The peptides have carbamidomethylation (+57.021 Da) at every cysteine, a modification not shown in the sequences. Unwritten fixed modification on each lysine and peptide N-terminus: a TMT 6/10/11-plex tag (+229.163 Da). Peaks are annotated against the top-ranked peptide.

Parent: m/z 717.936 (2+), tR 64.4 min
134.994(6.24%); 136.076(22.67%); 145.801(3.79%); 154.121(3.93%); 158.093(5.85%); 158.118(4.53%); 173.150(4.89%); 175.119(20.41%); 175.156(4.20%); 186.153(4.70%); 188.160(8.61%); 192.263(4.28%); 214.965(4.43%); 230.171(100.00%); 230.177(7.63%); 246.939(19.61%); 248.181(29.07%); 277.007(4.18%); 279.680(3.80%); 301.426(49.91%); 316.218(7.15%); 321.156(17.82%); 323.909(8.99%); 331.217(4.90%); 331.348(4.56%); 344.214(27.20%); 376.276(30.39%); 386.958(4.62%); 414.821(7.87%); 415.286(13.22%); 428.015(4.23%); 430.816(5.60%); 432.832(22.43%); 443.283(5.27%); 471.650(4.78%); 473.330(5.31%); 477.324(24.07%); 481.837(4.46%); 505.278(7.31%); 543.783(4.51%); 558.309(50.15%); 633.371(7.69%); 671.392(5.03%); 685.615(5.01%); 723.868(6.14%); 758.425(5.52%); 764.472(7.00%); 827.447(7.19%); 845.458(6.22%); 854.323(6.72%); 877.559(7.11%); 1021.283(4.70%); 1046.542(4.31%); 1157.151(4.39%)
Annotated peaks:
y1+ +K 376.276
y2+ +T 477.324
y5+ +SSI 764.472
y6+ +L 877.559
b1+ +N 344.214
b2+ +V 443.283
b3+ +D 558.309
b4+ +L 671.392
b5+ +S 758.425
b6+ +S 845.458
b6-H2O+ 827.447
a1+ 316.218
a2+ 415.286
cleaved tag 230.171
Plausible peptides:
1. NVDLSSITK (almost certain)
Mods: only the fixed ones | Species: Mus musculus

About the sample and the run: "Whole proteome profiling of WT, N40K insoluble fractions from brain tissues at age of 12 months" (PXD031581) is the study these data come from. Sample origin: Mus musculus. The sample: run type: fraction series; material: hippocampus; time: 12 months of age; extract: RIPA-insoluble fraction (8 M urea, 2% SDS); tmt mix: wild type and N40K transgenic; fraction: 15. Proteolysis: trypsin. The instrument was Q Exactive HF, and the fragmentation method was HCD.